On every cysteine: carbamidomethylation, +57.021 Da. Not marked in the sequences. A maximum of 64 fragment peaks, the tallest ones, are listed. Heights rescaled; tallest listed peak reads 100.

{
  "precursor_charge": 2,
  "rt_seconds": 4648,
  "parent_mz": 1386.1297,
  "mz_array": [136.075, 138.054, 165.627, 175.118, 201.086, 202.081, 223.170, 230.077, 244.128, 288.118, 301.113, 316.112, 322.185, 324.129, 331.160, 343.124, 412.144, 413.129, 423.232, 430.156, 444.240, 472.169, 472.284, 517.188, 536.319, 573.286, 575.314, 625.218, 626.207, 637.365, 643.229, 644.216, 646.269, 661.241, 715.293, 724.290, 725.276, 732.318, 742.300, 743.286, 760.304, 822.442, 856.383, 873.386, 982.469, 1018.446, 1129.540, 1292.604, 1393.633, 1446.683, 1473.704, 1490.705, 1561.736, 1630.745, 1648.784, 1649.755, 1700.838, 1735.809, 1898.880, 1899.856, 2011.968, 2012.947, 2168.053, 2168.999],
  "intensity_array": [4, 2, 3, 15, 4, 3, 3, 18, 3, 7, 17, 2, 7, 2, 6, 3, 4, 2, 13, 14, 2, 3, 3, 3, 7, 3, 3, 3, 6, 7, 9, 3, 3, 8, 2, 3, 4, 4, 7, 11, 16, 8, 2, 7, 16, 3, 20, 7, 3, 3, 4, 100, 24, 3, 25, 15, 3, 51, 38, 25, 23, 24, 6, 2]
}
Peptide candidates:
  NDAESSGVLYSSAPTYFCGQTLTFR	0.99
Elemental formula: C121H179N31O42S; Calculated monoisotopic mass: 2770.2545 Da; Error: -3.5 ppm; Share of listed intensity explained: 81%; Source protein: Cytokine receptor-like factor 3 (Crlf3, Q9Z2L7); Position in protein: 296-320; Neutral mass: 2770.245 Da
Peak assignments: Imm-Y (136.075), y1 (175.118), internal AE (201.086), a2 (202.081), b2 (230.077), internal SGV (244.128), internal AES (288.118), b3 (301.113), internal DAE (316.112), y2 (322.185), internal SSGV (331.160), b4-H2O (412.144), b4-NH3 (413.129), y3 (423.232), b4 (430.156), b5 (517.188), y4 (536.319), y5 (637.365), b7-H2O (643.229), b7-NH3 (644.216), b7 (661.241), a8 (732.318), b8-H2O (742.300), b8-NH3 (743.286), b8 (760.304), y7 (822.442), b9 (873.386), y8 (982.469), b10-H2O (1018.446), y9 (1129.540), y10 (1292.604), y11 (1393.633), y12-NH3 (1473.704), y12 (1490.705), y13 (1561.736), y14-H2O (1630.745), y14 (1648.784), y15 (1735.809), y16 (1898.880), y17 (2011.968), y19 (2168.053)

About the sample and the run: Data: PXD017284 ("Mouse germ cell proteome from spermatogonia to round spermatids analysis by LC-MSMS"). The material is from Mus musculus. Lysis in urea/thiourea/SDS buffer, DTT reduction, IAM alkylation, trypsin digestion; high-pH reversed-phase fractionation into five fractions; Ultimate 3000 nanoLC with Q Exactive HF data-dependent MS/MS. Sample conditions: material: male germ cells; fraction: fraction 4. Proteolysis was carried out with trypsin. Mass spectrometer: Q Exactive HF. Fragmentation method: HCD.